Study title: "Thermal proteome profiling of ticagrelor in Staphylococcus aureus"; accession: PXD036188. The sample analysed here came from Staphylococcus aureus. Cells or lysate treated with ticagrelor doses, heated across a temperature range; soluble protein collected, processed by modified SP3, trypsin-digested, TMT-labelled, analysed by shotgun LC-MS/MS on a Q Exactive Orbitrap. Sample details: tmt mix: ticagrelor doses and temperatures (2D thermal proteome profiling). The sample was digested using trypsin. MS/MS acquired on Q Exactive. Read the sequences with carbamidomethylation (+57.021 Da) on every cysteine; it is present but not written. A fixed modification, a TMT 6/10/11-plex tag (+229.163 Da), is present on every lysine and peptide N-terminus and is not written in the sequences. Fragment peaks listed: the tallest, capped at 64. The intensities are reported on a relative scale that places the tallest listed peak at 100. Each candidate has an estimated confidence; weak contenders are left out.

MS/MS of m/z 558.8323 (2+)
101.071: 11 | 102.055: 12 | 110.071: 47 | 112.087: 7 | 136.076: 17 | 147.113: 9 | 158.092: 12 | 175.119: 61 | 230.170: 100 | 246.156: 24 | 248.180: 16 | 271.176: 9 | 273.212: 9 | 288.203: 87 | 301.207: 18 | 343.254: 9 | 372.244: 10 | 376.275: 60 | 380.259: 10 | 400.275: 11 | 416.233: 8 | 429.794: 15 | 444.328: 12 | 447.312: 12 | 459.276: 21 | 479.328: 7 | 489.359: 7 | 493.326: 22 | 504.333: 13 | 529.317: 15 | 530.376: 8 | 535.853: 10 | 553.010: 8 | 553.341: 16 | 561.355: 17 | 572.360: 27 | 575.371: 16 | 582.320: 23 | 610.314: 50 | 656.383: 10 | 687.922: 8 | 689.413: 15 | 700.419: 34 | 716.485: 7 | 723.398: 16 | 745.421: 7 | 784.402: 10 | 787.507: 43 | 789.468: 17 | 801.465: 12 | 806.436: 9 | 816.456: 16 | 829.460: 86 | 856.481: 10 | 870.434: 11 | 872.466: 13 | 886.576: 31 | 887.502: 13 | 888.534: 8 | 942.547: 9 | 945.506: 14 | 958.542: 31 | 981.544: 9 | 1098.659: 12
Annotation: 230.170 (cleaved tag); 288.203 (y2); 829.460 (b6); 175.119 (y1); 700.419 (b5); 572.360 (b4); 459.276 (b3); 301.207 (b1); 816.456 (y7); 102.055 (Imm-E); 158.092 (y1-NH3); 801.465 (a6); 101.071 (Imm-Q); 372.244 (b2); 273.212 (a1); 271.176 (y2-NH3); 942.547 (b7); 745.421 (y6); 112.087 (Imm-R-NH3)
ID: AASLQEIR, low, 40%; else AASLQIER, very low, 35%
Measured neutral mass: 1115.650 Da